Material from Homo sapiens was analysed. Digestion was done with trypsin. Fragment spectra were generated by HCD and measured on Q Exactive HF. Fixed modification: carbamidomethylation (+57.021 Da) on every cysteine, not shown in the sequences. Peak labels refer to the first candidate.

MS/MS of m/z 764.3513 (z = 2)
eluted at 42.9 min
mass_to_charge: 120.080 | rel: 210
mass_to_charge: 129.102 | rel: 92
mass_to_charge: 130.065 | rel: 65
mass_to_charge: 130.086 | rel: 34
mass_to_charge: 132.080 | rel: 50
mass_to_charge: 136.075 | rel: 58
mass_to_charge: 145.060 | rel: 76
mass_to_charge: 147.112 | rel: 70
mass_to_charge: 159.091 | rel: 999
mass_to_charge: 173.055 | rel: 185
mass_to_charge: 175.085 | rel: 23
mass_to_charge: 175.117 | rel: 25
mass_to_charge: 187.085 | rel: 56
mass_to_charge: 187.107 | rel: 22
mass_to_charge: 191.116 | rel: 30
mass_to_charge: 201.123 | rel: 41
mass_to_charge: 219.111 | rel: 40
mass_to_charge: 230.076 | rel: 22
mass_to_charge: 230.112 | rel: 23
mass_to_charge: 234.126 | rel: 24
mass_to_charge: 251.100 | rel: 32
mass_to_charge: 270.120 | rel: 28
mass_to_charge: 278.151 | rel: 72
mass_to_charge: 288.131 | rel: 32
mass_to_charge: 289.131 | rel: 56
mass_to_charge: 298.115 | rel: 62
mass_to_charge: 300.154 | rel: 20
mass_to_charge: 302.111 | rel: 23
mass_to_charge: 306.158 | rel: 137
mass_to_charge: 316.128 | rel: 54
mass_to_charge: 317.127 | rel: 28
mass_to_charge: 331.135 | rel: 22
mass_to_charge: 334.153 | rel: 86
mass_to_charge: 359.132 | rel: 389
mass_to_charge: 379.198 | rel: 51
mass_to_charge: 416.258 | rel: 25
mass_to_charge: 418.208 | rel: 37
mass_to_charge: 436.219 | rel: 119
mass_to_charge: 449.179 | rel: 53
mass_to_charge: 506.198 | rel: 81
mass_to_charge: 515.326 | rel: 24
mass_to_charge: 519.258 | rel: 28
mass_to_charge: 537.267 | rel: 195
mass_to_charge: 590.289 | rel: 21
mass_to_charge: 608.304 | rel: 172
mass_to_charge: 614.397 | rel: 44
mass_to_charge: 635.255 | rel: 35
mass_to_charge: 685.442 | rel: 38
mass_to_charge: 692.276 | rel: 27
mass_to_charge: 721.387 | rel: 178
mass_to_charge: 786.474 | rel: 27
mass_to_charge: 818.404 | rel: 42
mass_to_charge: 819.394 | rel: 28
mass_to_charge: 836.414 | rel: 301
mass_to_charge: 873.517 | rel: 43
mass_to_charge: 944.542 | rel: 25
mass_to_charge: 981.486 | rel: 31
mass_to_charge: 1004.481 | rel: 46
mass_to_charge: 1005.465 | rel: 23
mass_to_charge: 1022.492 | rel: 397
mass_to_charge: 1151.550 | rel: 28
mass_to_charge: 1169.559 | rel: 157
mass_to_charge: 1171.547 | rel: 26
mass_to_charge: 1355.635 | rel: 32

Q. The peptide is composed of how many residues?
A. A total of 12 residues.

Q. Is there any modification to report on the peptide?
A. Yes. Modification list: carbamylation on the N-terminus.

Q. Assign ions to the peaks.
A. 120.08 is Imm-F, 129.10 is y1-18, 130.09 is y1-17, 145.06 is a1, 147.11 is y1, 159.09 is Imm-W, 173.06 is b1, 230.11 is int(ATG), 278.15 is y2, 300.15 is int(DLA), 302.11 is int(WD), 306.16 is int(WF-28), 331.14 is a2, 334.15 is int(WF), 359.13 is b2, 379.20 is y3, 418.21 is y4-18, 436.22 is y4, 449.18 is int(FWD), 506.20 is b3, 519.26 is y5-18, 537.27 is y5, 590.29 is y6-18, 608.30 is y6, 635.26 is int(WFWD), 692.28 is b4, 721.39 is y7, 818.40 is y8-18, 836.41 is y8, 1004.48 is y9-18, 1005.47 is y9-17, 1022.49 is y9, 1151.55 is y10-18, 1169.56 is y10, 1355.64 is y11

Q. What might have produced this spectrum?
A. [Carbamyl]-EWFWDLATGTMK [0.90]

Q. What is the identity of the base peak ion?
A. It is Imm-W at m/z 159.091: the immonium ion of tryptophan.